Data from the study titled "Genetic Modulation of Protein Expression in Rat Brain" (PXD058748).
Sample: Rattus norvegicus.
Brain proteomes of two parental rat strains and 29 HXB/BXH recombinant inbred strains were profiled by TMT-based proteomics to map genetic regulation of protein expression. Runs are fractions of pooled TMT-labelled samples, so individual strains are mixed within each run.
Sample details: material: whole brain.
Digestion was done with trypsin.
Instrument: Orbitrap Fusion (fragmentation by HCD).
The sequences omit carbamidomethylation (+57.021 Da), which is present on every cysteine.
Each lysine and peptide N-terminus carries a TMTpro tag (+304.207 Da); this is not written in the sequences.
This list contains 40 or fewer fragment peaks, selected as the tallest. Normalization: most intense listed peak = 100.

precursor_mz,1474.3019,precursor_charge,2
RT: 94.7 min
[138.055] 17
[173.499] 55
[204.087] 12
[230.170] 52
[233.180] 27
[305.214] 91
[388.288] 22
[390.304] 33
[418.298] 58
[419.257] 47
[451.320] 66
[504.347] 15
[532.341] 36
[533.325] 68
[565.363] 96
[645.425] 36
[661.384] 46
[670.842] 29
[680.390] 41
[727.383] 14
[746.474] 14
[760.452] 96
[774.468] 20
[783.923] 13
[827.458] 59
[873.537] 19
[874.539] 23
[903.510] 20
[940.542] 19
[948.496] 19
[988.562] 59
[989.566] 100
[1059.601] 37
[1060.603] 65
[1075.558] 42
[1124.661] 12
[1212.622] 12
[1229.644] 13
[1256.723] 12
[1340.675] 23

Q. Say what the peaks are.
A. y(2) = 565.363; whole tag = 305.214; b(2) = 533.325; y(1) = 451.320; y(4) = 827.458; b(1) = 418.298; b(3) = 661.384; b(7) = 1075.558; y(3) = 680.390; a(1) = 390.304; b(9) = 1340.675; b(4) = 774.468; b(5) = 903.510; y(5) = 940.542; b(10)++ = 727.383; a(4) = 746.474; b(11)++ = 783.923; y(7) = 1124.661; b(8) = 1212.622

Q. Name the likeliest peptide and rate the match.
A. IDQLEGDHQLIQEALIFDNK, 99%

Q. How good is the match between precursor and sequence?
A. Computed m/z 1474.3047, giving -1.9 ppm error.

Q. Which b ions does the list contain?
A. b1, b2, b3, b4, b5, b7, b8, b9, b10 and b11.

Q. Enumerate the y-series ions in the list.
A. y1, y2, y3, y4, y5 and y7.

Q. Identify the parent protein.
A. Alpha-actinin-1 (Actn1, Q9Z1P2), residues 685 to 704.